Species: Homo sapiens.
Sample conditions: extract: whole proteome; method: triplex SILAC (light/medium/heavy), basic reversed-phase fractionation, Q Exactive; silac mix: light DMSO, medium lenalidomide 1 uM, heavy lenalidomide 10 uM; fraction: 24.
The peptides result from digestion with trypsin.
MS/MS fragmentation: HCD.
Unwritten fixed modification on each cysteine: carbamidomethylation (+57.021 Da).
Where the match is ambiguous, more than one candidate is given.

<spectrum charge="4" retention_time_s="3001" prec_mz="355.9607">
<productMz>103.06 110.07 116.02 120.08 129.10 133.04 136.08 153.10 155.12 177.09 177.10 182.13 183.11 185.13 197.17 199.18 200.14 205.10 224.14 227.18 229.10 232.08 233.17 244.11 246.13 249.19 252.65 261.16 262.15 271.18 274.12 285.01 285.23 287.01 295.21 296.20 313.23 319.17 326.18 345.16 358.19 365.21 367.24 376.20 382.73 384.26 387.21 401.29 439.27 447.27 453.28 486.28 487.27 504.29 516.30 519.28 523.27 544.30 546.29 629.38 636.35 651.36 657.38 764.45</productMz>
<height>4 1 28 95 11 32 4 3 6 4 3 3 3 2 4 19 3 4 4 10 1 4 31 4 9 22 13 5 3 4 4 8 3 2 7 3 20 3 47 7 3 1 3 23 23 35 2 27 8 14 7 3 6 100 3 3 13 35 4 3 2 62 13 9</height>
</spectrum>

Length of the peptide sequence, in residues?
A total of 13 residues.

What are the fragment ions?
447.27 → y4
224.14 → y4^2+
504.29 → y5 +G
252.65 → y5^2+
651.36 → y6 +F
326.18 → y6^2+
764.45 → y7 +L
382.73 → y7^2+
439.27 → y8^2+ +L
519.28 → y9^2+ +C
200.14 → b2 +KA
313.23 → b3 +I
384.26 → b4 +A
544.30 → b5 +C
657.38 → b6 +L
129.10 → y1-H2O
486.28 → y5-H2O
487.27 → y5-NH3
546.29 → y10-NH3^2+
182.13 → b2-H2O
183.11 → b2-NH3
295.21 → b3-H2O
296.20 → b3-NH3
367.24 → b4-NH3
285.23 → a3
516.30 → a5
629.38 → a6
177.10 → int. FG-CO
185.13 → int. AI
199.18 → int. LL-CO
205.10 → int. FG
227.18 → int. LL
232.08 → int. AC
233.17 → int. LF-CO
246.13 → int. CL-CO
261.16 → int. LF
274.12 → int. CL
345.16 → int. IAC
358.19 → int. GGSR
120.08 → F immonium
133.04 → C(cam) immonium

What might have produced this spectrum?
1. KAIACLLFGGSRK (0.99)

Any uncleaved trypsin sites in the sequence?
2 altogether: after K1 and R12.